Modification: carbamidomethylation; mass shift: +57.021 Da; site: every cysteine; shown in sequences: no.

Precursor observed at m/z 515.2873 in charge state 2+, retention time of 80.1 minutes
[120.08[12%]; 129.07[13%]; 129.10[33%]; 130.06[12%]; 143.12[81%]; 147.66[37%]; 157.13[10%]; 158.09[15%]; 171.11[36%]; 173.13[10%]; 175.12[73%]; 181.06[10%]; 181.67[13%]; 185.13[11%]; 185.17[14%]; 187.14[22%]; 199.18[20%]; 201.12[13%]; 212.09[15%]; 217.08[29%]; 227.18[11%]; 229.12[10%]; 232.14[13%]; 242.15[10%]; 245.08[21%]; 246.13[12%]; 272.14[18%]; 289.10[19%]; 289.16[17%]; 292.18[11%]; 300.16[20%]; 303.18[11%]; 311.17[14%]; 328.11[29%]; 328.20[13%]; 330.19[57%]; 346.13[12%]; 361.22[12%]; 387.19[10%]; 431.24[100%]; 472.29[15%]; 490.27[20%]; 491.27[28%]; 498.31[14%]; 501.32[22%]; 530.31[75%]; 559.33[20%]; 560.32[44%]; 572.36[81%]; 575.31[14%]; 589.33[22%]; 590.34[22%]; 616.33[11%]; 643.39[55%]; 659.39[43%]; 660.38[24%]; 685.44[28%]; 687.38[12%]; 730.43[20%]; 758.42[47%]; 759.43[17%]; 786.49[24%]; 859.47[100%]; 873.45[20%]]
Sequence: AVTDLVGAGAR [0.99]
PTMs: none | Calculated mass: 1028.5615 Da | Mass error: -1.4 ppm | Share of listed intensity explained: 36% | Cleavages seen: 7 of 10 | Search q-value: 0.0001 | Species: Mycobacterium tuberculosis | Measured neutral mass: 1028.560 Da | Stretches of unproven order: A1-V2, G7-A8, G9-A10
Annotation: a2 143.12; y1-NH3 158.09; b2 171.11; y1 175.12; y3 303.18; b4 387.19; y5 431.24; y6 530.31; y7 643.39; y8 758.42; y9 859.47
Likely interfering peptide: DETIAAIAAR, 2+, precursor 515.78. Ions: b2 245.08; b3 346.13; y5 501.32; y6 572.36; y7 685.44; y8 786.49

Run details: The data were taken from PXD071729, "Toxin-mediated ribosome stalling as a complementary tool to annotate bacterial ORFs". The sample analysed here came from Mycobacterium tuberculosis H37Rv. The proteins were cleaved with trypsin. The mass spectrometer used for acquisition was Orbitrap Eclipse.